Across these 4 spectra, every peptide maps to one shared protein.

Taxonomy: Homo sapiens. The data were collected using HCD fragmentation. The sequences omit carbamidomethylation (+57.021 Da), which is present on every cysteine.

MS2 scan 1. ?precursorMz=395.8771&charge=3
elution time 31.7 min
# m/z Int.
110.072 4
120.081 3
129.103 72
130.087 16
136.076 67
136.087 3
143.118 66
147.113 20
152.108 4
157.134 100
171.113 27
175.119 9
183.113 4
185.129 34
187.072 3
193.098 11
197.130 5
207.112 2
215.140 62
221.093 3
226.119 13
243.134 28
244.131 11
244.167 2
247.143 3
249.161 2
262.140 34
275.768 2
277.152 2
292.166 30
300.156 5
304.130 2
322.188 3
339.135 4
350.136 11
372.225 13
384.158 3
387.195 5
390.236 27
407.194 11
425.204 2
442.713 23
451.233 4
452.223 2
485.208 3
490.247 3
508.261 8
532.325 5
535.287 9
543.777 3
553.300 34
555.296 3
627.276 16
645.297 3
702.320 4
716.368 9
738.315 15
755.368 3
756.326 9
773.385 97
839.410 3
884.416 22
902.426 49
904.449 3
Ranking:
1) VALEGYYKDK (99%)
Peak annotations:
y1-H2O 129.10
y1-NH3 130.09
immonium Y 136.08
a2 143.12
y1 147.11
internal-AL-CO 157.13
b2 171.11
internal-AL 185.13
internal-EG 187.07
internal-GY-CO 193.10
internal-LE-CO 215.14
internal-GY 221.09
internal-LE 243.13
y2-H2O 244.13
y2 262.14
y4++ 277.15
internal-YK 292.17
internal-LEG 300.16
internal-EGY 350.14
y3-H2O 372.23
internal-GYY 384.16
y6++ 387.20
y3 390.24
internal-YKD 407.19
y7-H2O++ 442.71
y8++ 508.26
y4-H2O 535.29
y9++ 543.78
y4 553.30
y5 716.37
y6-H2O 755.37
y6 773.39
y7-H2O 884.42
y7 902.43

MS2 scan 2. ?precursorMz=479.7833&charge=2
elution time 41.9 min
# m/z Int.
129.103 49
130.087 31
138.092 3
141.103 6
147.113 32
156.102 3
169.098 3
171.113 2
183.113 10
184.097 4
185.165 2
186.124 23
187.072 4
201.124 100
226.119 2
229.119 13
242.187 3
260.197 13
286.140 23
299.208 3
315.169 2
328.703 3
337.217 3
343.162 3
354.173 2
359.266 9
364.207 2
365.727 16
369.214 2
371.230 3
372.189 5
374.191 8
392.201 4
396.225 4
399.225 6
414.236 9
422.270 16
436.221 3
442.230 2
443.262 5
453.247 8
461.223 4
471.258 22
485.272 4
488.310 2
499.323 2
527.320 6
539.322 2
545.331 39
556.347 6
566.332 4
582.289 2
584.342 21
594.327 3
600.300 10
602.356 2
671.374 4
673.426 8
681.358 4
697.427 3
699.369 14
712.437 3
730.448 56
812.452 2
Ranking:
1) DLGKGEVIK (99%)
Peak annotations:
y1-H2O 129.10
y1-NH3 130.09
y1 147.11
internal-LG 171.11
internal-GK 186.12
internal-GE 187.07
a2 201.12
b2 229.12
y2-H2O 242.19
y2 260.20
b3 286.14
internal-LGK 299.21
internal-KGE 315.17
y6-NH3++ 328.70
y6++ 337.22
y3 359.27
y7++ 365.73
internal-GKGE 372.19
b4-H2O 396.23
internal-GEVI 399.23
b4 414.24
y8++ 422.27
a5 443.26
b5-H2O 453.25
b5 471.26
y4 488.31
y5-H2O 527.32
y5 545.33
b6-H2O 582.29
b6 600.30
a7 671.37
y6 673.43
b7-H2O 681.36
b7 699.37
y7-H2O 712.44
y7 730.45
b8 812.45

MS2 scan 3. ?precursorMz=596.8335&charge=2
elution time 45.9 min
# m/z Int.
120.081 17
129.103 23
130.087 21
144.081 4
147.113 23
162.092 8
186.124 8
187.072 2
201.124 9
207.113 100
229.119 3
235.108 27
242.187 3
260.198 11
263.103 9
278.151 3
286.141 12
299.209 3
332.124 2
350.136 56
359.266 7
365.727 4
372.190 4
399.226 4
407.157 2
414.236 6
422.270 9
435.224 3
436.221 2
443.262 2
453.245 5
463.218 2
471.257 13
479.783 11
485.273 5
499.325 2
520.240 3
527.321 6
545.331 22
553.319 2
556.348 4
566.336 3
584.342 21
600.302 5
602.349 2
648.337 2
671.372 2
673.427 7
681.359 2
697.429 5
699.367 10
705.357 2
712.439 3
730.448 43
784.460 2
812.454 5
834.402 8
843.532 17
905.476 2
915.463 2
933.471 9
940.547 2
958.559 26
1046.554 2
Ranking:
1) SFDLGKGEVIK (99%)
Peak annotations:
immonium F 120.08
y1-H2O 129.10
y1-NH3 130.09
y1 147.11
internal-GK 186.12
internal-GE 187.07
internal-DL-CO 201.12
a2 207.11
internal-DL 229.12
b2 235.11
y2-H2O 242.19
y2 260.20
internal-FD 263.10
internal-DLG 286.14
internal-LGK 299.21
b3-H2O 332.12
b3 350.14
y3 359.27
y7++ 365.73
internal-GKGE 372.19
internal-GEVI 399.23
internal-DLGK 414.24
y8++ 422.27
a4 435.22
b4 463.22
y9++ 479.78
b5 520.24
y5-H2O 527.32
y5 545.33
y10++ 553.32
b6 648.34
y6 673.43
b7 705.36
y7-H2O 712.44
y7 730.45
b8 834.40
y8 843.53
a9 905.48
b9-H2O 915.46
b9 933.47
y9-H2O 940.55
y9 958.56
b10 1046.55

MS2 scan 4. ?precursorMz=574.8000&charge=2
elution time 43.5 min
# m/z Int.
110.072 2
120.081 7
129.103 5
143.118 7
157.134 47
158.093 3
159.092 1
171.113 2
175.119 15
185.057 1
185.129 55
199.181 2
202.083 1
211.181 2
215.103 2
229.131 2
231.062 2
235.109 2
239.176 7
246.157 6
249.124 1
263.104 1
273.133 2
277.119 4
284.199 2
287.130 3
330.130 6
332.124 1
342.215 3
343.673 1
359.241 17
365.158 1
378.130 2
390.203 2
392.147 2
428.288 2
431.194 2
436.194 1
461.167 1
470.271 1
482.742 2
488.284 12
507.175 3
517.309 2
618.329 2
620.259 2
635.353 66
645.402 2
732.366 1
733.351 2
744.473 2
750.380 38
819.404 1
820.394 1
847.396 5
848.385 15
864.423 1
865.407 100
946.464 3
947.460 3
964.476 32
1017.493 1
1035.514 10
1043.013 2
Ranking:
1) LAVN(+0.98)DFELAR (99%)
Peak annotations:
immonium F 120.08
internal-AV-CO 143.12
a2 157.13
y1-NH3 158.09
internal-AV 171.11
y1 175.12
b2 185.13
internal-VN(+0.98) 215.10
y2-NH3 229.13
internal-N(+0.98)D 231.06
internal-DF-CO 235.11
y2 246.16
internal-FE-CO 249.12
internal-DF 263.10
internal-FE 277.12
b3 284.20
internal-VN(+0.98)D 330.13
y3-NH3 342.22
y3 359.24
internal-N(+0.98)DF 378.13
internal-FEL 390.20
internal-DFE 392.15
y4-H2O 470.27
y8++ 482.74
y4 488.28
internal-N(+0.98)DFE 507.18
y5-NH3 618.33
y5 635.35
y6-H2O 732.37
y6-NH3 733.35
y6 750.38
y7-H2O 847.40
y7-NH3 848.39
y7 865.41
y8-H2O 946.46
y8-H2O M+1 947.46
y8 964.48
y9-H2O 1017.49
y9 1035.51

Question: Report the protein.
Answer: Peptidyl-prolyl cis-trans isomerase FKBP4 (FKBP4, Q02790).

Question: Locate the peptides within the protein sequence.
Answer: SFDLGKGEVIK (78-88), DLGKGEVIK (80-88), VALEGYYKDK (172-181), LAVNDFELAR (364-373).

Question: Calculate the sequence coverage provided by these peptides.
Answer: 31 of its 459 residues (7%).